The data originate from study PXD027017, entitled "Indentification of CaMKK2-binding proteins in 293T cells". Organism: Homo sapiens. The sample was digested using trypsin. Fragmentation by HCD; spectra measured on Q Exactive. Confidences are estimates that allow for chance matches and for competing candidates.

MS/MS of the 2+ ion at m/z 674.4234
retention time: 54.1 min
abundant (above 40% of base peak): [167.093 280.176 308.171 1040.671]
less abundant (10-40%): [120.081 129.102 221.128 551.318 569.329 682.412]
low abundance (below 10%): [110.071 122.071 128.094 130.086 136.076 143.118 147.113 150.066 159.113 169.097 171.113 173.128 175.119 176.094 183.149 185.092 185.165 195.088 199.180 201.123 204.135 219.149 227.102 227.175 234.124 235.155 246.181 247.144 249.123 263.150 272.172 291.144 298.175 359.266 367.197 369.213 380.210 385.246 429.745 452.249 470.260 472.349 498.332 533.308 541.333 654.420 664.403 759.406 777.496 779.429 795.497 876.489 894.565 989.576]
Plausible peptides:
- (+57.02)-HIPSLATVILVK	0.70
- H(+57.02)IPSLATVILVK	0.20
The doubt is over which residue is modified.
Source protein: Calcium/calmodulin-dependent protein kinase kinase 2 (CAMKK2, Q96RR4)
Protein's organism: Homo sapiens
Measured neutral mass: 1346.832 Da
Ion assignments for the first candidate:
  167.093 a1
  280.176 a2
  1040.671 y10
  308.171 b2
  129.102 y1-H2O
  569.329 int(PSLATV)
  195.088 b1
  147.113 y1
  110.071 imm H
  173.128 int(SL-CO)
  472.349 y4
  369.213 int(PSLA)
  130.086 y1-NH3
  429.745 b8-H2O^2
  470.260 int(PSLAT)
  246.181 y2
  201.123 int(SL)
  876.489 b8
  185.092 int(PS)
  298.175 int(IPS)
  359.266 y3
  989.576 b9
  380.210 b7-H2O^2
  385.246 int(LATV)
  199.180 int(IL-CO)
  227.175 int(IL)